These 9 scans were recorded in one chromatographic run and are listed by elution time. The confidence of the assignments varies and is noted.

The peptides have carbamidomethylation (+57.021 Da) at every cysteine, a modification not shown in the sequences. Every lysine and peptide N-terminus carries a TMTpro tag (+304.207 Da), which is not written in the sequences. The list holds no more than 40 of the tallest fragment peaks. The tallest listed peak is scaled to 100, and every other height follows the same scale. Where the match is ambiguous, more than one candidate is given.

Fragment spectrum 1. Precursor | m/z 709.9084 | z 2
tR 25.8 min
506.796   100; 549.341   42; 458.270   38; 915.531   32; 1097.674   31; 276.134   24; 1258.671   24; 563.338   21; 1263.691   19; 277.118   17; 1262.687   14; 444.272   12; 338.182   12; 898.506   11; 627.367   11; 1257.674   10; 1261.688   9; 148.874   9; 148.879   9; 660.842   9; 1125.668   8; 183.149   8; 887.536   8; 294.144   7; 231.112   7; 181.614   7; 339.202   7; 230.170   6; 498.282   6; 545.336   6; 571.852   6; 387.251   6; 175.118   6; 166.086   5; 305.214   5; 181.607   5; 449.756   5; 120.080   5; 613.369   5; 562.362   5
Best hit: TRPAANPIQF
Conf.: confident
Fragment matches: F immonium = 120.080, y1 = 166.086, y2-H2O = 276.134, y2-NH3 = 277.118, y2 = 294.144, intact tag = 305.214, internal PIQ = 339.202, b6-NH3++ = 449.756, b6++ = 458.270, b7-NH3++ = 498.282, b7++ = 506.796, b2-NH3 = 545.336, b2 = 562.362, b8++ = 563.338, b9++ = 627.367, a6 = 887.536, b6-NH3 = 898.506, b6 = 915.531, a8 = 1097.674, b8 = 1125.668

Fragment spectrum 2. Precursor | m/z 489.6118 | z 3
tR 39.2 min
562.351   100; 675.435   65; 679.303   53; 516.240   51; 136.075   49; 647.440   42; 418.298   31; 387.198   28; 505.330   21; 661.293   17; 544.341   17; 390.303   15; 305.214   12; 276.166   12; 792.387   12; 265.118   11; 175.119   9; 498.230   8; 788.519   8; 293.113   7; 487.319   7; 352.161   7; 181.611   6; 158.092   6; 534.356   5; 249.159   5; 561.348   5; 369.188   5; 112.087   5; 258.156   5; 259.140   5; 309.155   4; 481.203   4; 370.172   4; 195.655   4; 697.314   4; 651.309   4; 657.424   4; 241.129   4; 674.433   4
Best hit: ISGLIYEET[-18.0106]R
Conf.: tentative
Other contenders: ISGLIYEE[-18.0106]TR - tentative
The peaks do not settle the modification site.
Fragment matches for the leading candidate: R-NH3 immonium = 112.087, Y immonium = 136.075, y1-NH3 = 158.092, y1 = 175.119, y2-NH3 = 241.129, y2 = 258.156, internal YE-CO = 265.118, internal YE = 293.113, intact tag = 305.214, y3-H2O = 369.188, y3-NH3 = 370.172, y3 = 387.198, a1 = 390.303, b1 = 418.298, b2-H2O = 487.319, y4-H2O = 498.230, b2 = 505.330, y4 = 516.240, a3 = 534.356, b3-H2O = 544.341, b3 = 562.351, a4 = 647.440, b4-H2O = 657.424, y5-H2O = 661.293, b4 = 675.435, y5 = 679.303, b5 = 788.519, y6 = 792.387

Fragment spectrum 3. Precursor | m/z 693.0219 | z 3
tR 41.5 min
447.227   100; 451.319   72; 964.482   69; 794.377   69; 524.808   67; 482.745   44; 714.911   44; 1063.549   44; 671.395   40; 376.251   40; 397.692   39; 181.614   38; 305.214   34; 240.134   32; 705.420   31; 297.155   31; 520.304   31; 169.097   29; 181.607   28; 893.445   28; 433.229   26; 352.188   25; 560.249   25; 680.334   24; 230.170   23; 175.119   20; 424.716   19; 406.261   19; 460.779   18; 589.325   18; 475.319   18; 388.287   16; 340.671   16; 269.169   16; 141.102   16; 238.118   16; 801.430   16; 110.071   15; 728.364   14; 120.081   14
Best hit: TNCNVAVINVGAPAAGMN
Conf.: fairly confident
Fragment matches: internal APA = 240.134, internal GAPA = 297.155, intact tag = 305.214, b1 = 406.261, b2 = 520.304, y6 = 560.249, b3 = 680.334, b4 = 794.377, b5 = 893.445, b6 = 964.482, b7 = 1063.549

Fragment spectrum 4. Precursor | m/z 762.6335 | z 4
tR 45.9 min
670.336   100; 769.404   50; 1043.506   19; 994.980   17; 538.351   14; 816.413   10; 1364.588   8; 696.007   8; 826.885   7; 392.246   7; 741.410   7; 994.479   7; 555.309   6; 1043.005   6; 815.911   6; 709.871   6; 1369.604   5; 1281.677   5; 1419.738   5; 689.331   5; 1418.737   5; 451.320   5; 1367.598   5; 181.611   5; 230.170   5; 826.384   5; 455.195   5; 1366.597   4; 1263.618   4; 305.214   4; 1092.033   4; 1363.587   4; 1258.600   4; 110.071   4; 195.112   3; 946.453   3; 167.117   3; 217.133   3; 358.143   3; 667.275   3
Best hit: unknown

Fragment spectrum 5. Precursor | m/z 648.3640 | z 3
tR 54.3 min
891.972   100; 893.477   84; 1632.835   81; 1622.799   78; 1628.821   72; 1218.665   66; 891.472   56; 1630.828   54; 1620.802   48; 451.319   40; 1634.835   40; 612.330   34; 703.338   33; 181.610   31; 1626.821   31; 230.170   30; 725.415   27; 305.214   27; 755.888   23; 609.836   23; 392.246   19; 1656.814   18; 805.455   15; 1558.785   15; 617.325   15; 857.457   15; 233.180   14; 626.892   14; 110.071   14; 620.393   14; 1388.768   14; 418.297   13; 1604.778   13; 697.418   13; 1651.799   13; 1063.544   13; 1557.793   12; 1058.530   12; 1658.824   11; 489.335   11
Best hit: SYGIPFIETSAK with a sodium ion in place of a proton (+21.982 Da) (unlocalised)
Conf.: tentative
Fragment matches: intact tag = 305.214, b1 = 392.246, y1 = 451.319, y8++ = 609.836, b3 = 612.330, a4 = 697.418, b4 = 725.415, y8 = 1218.665, y10 = 1388.768

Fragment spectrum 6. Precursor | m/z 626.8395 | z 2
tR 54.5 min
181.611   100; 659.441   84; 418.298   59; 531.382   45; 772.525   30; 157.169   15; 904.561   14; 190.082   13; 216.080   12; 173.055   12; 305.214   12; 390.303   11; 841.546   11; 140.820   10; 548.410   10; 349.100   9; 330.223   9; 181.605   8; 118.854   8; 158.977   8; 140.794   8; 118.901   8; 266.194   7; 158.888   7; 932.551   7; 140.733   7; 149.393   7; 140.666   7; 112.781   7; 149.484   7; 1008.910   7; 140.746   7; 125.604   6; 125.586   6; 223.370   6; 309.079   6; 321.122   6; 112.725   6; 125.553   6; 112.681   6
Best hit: ILQLCMGN
Conf.: confident
Fragment matches: y2-NH3 = 173.055, y2 = 190.082, intact tag = 305.214, y3 = 321.122, internal CMG = 349.100, a1 = 390.303, b1 = 418.298, b2 = 531.382, b3 = 659.441, b4 = 772.525, a5 = 904.561, b5 = 932.551

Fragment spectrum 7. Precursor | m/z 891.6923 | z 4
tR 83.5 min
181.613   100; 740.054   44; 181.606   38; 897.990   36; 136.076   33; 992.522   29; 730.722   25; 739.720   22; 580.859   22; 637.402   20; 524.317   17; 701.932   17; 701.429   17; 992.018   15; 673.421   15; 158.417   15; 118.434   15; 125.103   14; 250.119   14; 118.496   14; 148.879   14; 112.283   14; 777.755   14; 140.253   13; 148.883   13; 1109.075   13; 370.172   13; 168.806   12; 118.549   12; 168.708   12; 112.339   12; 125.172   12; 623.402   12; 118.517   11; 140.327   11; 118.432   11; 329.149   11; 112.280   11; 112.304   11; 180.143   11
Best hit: RPYGVGLLIAGYDDMGPHIFQTCPSANYF
Conf.: fairly confident
Fragment matches: Y immonium = 136.076, y2 = 329.149, internal PSAN = 370.172, b7++ = 524.317, b8++ = 580.859, b9++ = 637.402, b11++ = 701.429, b11++ isotope = 701.932, b18+++ = 739.720, b18+++ isotope = 740.054, b14++ = 897.990, b16++ = 992.018, b16++ isotope = 992.522, b18++ = 1109.075

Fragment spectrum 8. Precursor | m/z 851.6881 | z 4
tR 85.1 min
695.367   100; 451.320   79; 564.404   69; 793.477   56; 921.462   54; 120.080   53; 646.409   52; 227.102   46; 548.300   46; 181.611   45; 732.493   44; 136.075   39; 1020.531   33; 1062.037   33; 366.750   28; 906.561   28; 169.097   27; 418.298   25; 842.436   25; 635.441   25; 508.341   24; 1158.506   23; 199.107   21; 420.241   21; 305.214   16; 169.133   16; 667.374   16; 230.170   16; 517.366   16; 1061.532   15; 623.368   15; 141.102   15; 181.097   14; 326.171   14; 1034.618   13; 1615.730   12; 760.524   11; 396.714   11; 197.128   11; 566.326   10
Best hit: DQFPEVYVPTVFENYVADIEVDGK + a sodium ion in place of a proton (+21.982 Da) (site open)
Conf.: tentative
Fragment matches: F immonium = 120.080, Y immonium = 136.075, internal VP-CO = 169.133, internal PT-H2O = 181.097, internal VP = 197.128, internal PT = 199.107, internal PE = 227.102, intact tag = 305.214, internal PEV = 326.171, b1 = 420.241, y1 = 451.320, y2 = 508.341, b2 = 548.300, y3 = 623.368, a3 = 667.374, b3 = 695.367, b5 = 921.462, b6 = 1020.531, y16++ = 1061.532, y16++ isotope = 1062.037

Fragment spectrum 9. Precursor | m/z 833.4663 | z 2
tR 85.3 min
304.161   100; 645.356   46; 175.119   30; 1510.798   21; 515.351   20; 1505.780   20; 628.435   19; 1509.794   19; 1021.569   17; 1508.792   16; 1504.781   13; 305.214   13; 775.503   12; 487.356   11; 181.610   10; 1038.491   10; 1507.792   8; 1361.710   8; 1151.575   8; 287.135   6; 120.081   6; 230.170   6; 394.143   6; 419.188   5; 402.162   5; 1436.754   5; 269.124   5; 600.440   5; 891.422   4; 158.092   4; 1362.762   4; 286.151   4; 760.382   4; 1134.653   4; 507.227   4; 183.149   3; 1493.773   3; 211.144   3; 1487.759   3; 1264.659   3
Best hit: PLLFMDLLDER
Conf.: confident
Fragment matches: F immonium = 120.081, y1-NH3 = 158.092, y1 = 175.119, y2-H2O = 286.151, y2-NH3 = 287.135, y2 = 304.161, intact tag = 305.214, internal FMD = 394.143, y3-NH3 = 402.162, y3 = 419.188, a2 = 487.356, internal LFMD = 507.227, b2 = 515.351, a3 = 600.440, b3 = 628.435, y5 = 645.356, y6 = 760.382, b4 = 775.503, y7 = 891.422, b6 = 1021.569, y8 = 1038.491, b7 = 1134.653, y9 = 1151.575, y10 = 1264.659, b9 = 1362.762

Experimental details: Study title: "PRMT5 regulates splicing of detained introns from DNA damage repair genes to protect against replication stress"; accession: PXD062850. The sample material stems from Homo sapiens. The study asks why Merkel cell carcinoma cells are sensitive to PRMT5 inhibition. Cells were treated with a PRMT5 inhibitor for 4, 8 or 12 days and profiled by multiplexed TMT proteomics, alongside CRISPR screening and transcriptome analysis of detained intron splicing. The sample: material: Merkel cell carcinoma cells. Proteins were digested with trypsin. The instrument was Orbitrap Eclipse, and the fragmentation method was HCD.